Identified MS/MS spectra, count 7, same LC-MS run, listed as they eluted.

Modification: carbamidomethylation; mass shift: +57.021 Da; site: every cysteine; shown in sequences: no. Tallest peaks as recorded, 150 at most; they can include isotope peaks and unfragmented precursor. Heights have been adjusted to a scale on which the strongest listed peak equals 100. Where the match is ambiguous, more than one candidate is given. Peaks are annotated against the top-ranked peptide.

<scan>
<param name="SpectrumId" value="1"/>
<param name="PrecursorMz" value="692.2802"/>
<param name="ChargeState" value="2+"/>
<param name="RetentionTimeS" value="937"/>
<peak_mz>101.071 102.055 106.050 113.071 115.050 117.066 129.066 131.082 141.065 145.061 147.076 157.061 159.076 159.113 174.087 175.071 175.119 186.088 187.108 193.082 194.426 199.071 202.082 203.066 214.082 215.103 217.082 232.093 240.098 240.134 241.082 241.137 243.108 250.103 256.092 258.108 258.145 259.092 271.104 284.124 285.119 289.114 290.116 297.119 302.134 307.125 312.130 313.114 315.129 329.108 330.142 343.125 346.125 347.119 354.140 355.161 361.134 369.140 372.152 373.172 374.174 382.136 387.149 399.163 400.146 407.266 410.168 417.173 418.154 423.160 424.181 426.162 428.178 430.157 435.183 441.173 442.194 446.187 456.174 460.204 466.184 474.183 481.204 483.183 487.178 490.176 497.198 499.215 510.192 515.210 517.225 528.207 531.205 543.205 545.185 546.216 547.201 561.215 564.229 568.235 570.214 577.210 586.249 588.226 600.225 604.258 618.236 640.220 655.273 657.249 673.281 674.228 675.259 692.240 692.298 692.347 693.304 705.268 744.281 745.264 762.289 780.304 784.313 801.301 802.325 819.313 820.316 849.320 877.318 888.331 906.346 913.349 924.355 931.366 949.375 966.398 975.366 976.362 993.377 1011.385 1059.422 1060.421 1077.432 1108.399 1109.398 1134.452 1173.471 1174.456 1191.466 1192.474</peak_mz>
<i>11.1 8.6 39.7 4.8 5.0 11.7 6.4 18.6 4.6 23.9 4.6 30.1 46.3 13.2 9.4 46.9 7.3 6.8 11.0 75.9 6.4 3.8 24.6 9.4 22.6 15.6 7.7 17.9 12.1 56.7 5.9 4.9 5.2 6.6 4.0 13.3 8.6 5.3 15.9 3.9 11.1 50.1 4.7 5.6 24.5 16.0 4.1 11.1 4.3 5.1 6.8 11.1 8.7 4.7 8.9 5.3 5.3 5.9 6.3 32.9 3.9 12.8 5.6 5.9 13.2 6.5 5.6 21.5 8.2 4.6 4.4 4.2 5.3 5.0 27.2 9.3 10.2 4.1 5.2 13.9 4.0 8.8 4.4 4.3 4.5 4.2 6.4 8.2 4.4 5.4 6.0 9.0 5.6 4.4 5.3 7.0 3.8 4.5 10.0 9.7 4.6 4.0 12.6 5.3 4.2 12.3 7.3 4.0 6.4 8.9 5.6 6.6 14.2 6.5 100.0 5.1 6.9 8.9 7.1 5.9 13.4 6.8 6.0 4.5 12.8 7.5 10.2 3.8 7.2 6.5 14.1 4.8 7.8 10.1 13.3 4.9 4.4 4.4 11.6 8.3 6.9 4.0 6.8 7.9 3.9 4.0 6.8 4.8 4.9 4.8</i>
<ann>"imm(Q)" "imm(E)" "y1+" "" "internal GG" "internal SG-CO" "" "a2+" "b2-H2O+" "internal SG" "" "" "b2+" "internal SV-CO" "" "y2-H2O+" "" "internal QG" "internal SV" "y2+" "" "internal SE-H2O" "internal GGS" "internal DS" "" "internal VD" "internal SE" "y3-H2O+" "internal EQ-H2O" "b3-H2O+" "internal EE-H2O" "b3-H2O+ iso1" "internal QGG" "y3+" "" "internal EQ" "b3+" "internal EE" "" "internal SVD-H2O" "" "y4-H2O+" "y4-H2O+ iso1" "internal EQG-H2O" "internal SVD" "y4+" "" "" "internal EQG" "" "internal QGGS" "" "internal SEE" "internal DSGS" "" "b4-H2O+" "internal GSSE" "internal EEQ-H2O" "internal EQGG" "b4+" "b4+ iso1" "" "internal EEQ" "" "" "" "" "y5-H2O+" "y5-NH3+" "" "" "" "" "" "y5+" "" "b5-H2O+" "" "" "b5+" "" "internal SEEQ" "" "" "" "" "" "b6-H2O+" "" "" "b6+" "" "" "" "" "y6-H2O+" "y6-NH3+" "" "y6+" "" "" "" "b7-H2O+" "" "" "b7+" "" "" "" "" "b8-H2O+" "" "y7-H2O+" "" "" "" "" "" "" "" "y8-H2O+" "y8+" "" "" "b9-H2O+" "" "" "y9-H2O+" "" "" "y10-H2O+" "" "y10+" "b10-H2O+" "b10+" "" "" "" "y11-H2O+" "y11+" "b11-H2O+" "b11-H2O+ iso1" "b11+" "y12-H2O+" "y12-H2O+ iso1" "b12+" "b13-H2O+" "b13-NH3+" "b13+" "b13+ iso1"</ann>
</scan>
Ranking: {"ASVDSGSSEEQGGSS": "99%"}
Modifications: none
Precursor mass error: +1.8 ppm
Share of listed intensity explained: 64%
From protein: Polymeric immunoglobulin receptor (PIGR, P01833)
Measured neutral mass: 1382.546 Da

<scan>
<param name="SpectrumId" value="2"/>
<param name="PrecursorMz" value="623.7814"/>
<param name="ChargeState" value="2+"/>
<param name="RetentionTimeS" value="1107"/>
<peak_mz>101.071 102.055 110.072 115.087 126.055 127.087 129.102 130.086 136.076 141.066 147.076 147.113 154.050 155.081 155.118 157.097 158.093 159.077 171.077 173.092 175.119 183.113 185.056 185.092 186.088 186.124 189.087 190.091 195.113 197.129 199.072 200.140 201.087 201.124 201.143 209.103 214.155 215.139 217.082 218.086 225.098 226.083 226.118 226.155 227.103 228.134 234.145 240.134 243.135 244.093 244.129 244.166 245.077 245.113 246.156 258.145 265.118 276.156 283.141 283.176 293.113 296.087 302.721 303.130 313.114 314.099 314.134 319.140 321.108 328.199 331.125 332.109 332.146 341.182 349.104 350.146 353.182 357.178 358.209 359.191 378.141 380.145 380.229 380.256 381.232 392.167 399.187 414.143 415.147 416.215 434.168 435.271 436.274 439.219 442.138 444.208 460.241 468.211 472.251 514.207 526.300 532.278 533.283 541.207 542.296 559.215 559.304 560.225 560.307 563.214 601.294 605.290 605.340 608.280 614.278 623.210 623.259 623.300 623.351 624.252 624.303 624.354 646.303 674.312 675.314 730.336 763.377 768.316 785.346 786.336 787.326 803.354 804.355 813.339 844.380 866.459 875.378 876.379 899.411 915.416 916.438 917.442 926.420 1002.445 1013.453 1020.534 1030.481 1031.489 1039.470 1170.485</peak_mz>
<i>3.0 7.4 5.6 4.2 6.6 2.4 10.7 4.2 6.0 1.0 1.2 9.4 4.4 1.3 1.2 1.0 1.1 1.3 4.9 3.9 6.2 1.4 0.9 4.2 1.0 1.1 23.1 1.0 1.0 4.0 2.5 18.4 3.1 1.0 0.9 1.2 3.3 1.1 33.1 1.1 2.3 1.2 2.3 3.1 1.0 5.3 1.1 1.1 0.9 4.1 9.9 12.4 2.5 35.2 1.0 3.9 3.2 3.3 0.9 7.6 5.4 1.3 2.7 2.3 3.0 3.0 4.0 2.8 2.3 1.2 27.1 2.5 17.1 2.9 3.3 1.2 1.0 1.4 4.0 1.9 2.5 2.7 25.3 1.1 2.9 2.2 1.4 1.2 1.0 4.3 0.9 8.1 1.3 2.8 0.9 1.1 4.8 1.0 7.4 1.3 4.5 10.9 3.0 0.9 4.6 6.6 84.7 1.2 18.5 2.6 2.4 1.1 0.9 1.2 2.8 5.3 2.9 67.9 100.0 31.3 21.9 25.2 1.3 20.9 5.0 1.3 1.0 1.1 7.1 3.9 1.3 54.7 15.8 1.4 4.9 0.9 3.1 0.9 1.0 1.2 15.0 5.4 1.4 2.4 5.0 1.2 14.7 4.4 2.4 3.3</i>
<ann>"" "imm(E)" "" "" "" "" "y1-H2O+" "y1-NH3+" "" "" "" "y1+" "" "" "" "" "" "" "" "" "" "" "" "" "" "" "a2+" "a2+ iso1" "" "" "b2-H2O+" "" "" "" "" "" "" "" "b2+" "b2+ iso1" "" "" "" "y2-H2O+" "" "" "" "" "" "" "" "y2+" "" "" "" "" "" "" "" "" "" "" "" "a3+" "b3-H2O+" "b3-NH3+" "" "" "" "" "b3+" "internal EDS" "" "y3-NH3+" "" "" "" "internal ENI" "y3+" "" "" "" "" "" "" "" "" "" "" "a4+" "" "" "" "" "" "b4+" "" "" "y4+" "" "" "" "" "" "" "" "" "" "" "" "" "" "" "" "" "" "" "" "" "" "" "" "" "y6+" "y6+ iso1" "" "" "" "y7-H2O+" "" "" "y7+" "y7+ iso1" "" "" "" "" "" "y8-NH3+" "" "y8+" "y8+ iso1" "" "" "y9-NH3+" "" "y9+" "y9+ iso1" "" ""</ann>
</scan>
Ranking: {"SENIEDSNNPK": "99%"}
Modifications: none
Precursor mass error: +0.7 ppm
Share of listed intensity explained: 30%
From protein: Protein EVI2B (EVI2B, P34910)
Measured neutral mass: 1245.548 Da

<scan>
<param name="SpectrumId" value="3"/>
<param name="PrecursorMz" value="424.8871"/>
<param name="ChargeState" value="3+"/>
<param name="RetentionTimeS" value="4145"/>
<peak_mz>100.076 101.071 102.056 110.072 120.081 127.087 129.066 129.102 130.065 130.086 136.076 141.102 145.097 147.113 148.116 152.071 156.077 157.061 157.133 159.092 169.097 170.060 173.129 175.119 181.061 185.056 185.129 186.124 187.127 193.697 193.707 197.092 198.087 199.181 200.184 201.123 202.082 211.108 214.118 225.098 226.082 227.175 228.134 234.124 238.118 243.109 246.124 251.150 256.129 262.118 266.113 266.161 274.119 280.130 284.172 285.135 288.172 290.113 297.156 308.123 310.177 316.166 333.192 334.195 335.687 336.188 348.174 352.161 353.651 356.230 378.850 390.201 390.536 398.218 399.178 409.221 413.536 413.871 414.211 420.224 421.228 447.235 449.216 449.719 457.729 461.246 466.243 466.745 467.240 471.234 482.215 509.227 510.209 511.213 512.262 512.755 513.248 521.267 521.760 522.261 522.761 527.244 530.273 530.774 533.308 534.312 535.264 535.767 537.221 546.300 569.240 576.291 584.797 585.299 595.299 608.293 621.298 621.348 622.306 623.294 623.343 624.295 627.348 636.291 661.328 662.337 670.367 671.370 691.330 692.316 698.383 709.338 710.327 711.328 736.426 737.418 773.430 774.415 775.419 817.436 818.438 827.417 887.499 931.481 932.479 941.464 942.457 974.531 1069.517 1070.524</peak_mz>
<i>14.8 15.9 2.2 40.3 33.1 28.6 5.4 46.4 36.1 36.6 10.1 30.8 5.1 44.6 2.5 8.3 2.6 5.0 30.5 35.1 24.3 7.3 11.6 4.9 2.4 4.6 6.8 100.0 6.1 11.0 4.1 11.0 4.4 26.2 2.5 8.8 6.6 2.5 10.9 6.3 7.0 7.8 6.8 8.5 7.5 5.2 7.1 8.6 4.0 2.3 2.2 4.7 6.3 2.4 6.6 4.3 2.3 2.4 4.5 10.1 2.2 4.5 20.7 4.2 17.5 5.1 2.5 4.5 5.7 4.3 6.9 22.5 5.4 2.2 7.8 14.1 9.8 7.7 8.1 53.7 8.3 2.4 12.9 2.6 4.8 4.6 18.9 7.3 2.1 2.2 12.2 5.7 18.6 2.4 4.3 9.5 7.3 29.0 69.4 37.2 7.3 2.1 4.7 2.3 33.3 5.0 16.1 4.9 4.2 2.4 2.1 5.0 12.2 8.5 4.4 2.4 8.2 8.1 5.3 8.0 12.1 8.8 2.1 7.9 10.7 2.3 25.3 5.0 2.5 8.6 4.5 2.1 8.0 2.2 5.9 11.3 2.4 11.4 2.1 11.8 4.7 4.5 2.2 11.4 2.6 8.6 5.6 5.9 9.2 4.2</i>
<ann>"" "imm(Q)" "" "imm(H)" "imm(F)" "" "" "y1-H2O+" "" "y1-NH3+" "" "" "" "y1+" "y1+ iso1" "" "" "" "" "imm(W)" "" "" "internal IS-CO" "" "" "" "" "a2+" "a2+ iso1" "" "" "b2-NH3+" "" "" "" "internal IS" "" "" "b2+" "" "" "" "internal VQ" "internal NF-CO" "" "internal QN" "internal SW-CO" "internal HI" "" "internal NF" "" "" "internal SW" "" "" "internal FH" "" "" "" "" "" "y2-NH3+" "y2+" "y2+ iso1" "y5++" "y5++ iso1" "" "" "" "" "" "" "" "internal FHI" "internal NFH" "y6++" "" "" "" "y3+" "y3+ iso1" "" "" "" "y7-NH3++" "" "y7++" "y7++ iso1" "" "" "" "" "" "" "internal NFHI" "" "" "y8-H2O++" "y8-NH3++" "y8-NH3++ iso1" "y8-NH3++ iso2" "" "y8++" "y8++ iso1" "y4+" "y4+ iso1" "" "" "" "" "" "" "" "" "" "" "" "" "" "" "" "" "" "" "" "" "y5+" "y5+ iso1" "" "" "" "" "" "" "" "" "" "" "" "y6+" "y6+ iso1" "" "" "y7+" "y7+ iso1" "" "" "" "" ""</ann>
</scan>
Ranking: {"NVQNFHISWK": "99%"}
Modifications: none
Precursor mass error: -1.3 ppm
Share of listed intensity explained: 54%
From protein: Alpha-actinin-4 (ACTN4, O43707)
Measured neutral mass: 1271.639 Da

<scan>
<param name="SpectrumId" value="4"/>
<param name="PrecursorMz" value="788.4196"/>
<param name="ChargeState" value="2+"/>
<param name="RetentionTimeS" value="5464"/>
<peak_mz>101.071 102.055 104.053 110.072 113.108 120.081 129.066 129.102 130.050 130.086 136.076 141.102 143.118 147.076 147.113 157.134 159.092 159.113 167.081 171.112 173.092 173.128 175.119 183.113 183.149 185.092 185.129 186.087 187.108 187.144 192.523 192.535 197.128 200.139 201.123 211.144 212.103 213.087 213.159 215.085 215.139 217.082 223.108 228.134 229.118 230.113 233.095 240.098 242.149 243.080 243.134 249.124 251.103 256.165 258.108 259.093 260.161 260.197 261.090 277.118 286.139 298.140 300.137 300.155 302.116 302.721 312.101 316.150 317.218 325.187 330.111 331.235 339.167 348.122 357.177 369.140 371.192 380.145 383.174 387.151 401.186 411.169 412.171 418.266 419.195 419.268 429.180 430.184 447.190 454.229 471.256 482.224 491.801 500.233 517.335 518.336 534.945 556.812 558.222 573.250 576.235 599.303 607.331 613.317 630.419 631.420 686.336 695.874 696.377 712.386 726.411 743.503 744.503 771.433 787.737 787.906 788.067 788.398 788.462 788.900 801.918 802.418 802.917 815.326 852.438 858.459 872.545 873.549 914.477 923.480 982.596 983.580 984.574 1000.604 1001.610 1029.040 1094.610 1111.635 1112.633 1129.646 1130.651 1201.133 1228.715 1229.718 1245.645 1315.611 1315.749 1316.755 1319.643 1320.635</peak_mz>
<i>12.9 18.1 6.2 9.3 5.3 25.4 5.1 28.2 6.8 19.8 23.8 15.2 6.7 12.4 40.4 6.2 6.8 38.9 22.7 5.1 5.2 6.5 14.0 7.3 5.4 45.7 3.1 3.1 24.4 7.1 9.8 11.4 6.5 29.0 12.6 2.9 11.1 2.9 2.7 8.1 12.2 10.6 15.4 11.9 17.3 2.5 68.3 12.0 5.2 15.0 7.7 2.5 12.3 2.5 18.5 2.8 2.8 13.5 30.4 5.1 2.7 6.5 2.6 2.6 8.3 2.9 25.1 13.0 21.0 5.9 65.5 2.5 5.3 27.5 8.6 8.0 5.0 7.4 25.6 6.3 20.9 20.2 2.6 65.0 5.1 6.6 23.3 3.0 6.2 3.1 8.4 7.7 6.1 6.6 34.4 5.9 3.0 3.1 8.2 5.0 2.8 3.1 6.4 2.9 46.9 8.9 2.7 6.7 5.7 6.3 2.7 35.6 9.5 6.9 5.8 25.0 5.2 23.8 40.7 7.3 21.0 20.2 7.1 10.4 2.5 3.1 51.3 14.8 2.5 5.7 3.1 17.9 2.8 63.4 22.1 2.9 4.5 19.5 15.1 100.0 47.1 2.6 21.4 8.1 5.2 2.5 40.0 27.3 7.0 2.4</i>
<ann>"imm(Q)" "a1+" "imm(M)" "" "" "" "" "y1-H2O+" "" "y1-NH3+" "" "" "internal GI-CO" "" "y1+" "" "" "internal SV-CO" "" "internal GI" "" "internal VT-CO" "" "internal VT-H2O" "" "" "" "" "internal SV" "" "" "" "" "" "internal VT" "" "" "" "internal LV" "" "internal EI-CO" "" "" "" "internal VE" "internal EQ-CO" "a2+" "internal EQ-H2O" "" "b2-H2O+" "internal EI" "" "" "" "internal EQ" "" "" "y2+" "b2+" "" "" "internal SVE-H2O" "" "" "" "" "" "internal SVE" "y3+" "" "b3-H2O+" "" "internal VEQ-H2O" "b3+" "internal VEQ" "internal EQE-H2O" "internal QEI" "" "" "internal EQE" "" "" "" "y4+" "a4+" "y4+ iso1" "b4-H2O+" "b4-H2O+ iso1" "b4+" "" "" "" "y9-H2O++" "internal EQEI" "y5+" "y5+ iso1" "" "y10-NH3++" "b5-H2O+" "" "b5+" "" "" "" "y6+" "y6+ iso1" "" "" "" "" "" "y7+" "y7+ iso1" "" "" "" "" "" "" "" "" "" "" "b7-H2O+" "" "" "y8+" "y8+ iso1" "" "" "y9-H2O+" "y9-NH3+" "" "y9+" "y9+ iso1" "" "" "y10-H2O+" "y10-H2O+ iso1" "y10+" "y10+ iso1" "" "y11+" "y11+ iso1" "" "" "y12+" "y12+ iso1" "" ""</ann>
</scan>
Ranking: {"EMSVEQEILVTGIK": "99%"}
Modifications: none
Precursor mass error: +1.3 ppm
Share of listed intensity explained: 63%
From protein: ATP synthase F(1) complex subunit beta, mitochondrial (ATP5F1B, P06576)
Measured neutral mass: 1574.825 Da

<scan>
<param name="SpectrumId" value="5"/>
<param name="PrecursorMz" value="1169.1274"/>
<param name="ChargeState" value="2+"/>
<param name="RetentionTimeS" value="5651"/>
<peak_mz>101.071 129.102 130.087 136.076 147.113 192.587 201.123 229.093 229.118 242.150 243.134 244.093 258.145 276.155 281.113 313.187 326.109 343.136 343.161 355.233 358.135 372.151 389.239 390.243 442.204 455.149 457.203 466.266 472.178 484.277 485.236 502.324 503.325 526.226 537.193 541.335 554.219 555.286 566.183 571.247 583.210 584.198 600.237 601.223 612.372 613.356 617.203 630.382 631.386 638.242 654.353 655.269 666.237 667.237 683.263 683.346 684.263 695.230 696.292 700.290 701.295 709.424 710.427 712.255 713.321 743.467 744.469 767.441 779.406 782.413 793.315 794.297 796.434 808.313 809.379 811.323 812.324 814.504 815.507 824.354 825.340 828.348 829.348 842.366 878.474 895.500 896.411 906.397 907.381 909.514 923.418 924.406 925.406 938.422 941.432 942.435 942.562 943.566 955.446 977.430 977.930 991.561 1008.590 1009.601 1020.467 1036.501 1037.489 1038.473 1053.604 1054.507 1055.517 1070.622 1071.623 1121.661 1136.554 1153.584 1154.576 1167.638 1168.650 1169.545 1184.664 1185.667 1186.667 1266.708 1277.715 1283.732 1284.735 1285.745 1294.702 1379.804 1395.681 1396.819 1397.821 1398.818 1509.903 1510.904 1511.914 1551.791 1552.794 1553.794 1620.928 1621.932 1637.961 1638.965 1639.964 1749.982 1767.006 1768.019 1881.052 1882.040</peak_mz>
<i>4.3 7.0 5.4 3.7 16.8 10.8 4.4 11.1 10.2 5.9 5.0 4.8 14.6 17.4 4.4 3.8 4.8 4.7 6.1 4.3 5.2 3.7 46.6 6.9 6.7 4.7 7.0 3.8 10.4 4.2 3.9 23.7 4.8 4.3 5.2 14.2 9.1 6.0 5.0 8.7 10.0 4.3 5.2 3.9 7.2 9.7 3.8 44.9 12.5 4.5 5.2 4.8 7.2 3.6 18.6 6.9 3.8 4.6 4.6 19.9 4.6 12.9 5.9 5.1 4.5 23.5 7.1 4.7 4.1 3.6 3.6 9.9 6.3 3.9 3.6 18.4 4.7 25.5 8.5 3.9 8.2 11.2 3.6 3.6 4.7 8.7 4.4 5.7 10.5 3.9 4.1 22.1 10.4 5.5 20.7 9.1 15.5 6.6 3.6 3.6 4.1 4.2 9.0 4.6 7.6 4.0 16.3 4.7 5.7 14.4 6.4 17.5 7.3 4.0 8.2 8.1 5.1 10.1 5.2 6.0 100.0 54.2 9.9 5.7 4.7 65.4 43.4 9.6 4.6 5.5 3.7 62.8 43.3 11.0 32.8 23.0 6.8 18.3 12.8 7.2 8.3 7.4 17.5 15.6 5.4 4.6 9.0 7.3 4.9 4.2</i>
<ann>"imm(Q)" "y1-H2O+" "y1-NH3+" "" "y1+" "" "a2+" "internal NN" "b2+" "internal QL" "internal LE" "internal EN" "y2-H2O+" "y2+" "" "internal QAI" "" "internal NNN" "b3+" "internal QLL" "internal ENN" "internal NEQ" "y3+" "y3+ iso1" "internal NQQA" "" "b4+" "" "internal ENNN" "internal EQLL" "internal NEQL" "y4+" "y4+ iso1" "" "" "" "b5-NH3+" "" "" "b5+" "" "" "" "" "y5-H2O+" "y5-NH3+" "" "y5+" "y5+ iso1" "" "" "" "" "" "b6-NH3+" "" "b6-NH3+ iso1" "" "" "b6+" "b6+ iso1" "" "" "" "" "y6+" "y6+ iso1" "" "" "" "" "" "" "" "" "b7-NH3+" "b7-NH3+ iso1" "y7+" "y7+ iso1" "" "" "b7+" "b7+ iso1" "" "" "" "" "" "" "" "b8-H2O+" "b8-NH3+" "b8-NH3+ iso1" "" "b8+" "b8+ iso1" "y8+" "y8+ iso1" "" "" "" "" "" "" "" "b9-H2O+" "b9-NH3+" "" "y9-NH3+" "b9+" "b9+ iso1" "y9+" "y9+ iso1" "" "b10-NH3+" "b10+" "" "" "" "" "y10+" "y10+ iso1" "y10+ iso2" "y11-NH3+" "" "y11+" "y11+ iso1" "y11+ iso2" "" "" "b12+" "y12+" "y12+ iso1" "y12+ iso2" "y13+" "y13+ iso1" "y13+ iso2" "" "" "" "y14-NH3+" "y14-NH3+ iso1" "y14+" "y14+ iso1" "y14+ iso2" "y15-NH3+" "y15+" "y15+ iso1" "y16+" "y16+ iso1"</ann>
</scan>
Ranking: {"VENNNEQLLVNQQAIQILEK": "99%"}
Modifications: none
Precursor mass error: +2.8 ppm
Share of listed intensity explained: 76%
From protein: Guanylate-binding protein 6 (GBP6, Q6ZN66)
Measured neutral mass: 2336.240 Da

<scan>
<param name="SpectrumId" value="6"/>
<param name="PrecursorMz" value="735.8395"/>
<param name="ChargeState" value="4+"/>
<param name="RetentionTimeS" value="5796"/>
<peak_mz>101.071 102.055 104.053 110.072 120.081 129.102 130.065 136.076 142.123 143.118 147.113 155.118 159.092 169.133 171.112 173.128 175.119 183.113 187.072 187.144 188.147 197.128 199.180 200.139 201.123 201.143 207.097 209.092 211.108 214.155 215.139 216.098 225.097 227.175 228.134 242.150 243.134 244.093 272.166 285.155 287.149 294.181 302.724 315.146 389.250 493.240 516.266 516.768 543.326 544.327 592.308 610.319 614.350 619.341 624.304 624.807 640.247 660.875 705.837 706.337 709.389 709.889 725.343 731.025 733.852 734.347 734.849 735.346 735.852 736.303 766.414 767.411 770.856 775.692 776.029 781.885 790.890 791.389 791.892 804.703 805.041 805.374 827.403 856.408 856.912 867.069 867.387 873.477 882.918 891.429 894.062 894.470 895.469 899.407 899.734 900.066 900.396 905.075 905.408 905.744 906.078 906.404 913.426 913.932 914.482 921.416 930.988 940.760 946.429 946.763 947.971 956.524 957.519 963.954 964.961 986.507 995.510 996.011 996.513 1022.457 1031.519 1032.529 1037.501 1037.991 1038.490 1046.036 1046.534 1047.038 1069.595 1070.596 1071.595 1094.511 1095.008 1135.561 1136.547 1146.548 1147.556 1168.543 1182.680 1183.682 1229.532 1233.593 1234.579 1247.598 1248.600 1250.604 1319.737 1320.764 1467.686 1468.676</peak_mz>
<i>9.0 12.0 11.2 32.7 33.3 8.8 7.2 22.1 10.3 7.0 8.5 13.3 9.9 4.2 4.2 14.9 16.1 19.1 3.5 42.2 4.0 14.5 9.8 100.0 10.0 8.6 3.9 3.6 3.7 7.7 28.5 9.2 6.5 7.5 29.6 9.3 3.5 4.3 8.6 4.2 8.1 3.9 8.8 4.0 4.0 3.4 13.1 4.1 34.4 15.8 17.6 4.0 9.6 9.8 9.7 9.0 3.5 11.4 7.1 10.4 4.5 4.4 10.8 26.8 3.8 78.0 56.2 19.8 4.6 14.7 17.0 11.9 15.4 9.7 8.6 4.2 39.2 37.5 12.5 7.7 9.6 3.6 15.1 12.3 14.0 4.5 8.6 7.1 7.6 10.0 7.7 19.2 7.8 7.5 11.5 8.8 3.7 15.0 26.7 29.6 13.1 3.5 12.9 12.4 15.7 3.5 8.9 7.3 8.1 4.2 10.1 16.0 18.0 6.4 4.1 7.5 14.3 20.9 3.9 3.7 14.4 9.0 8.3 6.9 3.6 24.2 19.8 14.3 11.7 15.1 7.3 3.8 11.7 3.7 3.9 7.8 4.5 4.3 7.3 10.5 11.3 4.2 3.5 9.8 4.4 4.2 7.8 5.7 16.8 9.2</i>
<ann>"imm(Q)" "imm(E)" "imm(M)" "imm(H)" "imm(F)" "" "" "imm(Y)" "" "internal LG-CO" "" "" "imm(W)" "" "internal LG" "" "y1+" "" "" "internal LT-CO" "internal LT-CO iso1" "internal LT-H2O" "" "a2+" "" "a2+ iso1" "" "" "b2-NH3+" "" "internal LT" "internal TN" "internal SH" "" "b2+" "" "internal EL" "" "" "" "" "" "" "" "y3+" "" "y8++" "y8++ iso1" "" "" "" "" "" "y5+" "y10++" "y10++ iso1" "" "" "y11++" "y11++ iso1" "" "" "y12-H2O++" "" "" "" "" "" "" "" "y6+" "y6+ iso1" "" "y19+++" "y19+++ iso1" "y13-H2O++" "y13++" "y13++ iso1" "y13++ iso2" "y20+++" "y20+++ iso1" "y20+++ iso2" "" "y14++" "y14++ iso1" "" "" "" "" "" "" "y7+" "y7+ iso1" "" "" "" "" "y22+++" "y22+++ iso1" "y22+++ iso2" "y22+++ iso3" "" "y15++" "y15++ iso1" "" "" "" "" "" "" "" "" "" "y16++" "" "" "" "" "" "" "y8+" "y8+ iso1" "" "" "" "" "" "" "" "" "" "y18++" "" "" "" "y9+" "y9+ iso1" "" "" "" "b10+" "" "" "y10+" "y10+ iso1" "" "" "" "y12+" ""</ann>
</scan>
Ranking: {"NLDWSHNFTNMLGYTDHQFTELTR": "99%"}
Modifications: none
Precursor mass error: -0.3 ppm
Share of listed intensity explained: 49%
From protein: Citrate synthase, mitochondrial (CS, O75390)
Measured neutral mass: 2939.329 Da

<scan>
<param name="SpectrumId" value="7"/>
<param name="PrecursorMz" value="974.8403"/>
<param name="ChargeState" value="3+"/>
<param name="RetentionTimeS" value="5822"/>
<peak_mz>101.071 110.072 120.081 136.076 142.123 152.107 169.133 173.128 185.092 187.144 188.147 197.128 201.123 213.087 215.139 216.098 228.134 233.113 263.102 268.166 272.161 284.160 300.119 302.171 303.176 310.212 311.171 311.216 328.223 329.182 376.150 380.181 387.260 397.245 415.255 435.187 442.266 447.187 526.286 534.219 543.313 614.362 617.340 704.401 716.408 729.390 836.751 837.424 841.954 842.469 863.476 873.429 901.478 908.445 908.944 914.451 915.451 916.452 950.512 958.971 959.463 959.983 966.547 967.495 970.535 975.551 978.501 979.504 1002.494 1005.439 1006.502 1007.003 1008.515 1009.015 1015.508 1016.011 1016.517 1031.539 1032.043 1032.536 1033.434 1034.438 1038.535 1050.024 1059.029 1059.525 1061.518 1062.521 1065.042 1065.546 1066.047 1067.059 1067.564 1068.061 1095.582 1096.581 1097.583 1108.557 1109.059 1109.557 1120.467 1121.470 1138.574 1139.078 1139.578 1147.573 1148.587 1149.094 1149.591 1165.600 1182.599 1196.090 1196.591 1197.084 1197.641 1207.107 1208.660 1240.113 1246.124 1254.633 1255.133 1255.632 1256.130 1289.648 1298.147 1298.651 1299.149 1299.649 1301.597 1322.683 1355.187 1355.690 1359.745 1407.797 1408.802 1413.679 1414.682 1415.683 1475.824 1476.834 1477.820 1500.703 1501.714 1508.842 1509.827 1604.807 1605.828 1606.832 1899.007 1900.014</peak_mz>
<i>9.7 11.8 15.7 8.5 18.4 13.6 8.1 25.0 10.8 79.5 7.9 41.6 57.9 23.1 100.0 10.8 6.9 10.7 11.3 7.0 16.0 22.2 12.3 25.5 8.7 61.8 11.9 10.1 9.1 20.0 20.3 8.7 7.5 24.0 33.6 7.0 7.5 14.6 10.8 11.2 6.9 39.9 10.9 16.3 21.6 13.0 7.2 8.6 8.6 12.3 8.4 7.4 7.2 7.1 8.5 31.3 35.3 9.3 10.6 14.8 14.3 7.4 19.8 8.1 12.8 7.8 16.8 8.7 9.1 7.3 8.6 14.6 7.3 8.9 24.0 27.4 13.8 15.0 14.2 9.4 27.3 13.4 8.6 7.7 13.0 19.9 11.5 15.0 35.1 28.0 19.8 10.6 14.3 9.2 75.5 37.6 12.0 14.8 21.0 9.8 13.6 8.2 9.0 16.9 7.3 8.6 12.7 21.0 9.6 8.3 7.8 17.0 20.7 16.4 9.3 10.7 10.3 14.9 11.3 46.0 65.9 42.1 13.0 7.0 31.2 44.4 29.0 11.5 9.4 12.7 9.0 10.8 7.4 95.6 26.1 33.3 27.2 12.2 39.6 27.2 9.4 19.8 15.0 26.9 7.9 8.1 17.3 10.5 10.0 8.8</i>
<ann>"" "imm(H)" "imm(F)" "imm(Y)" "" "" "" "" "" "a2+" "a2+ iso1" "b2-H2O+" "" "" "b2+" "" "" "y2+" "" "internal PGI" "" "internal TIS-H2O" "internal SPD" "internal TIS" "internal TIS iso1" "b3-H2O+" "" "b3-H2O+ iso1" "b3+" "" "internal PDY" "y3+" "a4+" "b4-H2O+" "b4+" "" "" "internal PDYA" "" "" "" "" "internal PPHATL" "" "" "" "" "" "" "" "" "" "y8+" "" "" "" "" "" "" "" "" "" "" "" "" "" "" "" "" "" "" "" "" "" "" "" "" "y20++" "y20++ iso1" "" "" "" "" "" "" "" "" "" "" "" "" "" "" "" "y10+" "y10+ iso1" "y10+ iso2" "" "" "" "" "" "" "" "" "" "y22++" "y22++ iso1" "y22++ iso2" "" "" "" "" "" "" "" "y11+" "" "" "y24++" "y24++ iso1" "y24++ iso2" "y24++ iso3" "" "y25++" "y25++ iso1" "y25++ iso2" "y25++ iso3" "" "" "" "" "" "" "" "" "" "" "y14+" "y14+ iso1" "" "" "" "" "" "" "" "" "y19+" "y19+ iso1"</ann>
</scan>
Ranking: {"LTISPDYAYGATGHPGIIPPHATLVFDV": "90%"}
Modifications: none
Precursor mass error: +0.9 ppm
Share of listed intensity explained: 42%
Measured neutral mass: 2921.499 Da

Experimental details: Organism: Homo sapiens. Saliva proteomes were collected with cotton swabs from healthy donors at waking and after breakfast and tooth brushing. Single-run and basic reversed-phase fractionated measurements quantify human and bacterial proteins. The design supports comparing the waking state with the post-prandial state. Sample conditions: material: saliva; clinical group: healthy; fraction: 7. Fragmentation by HCD.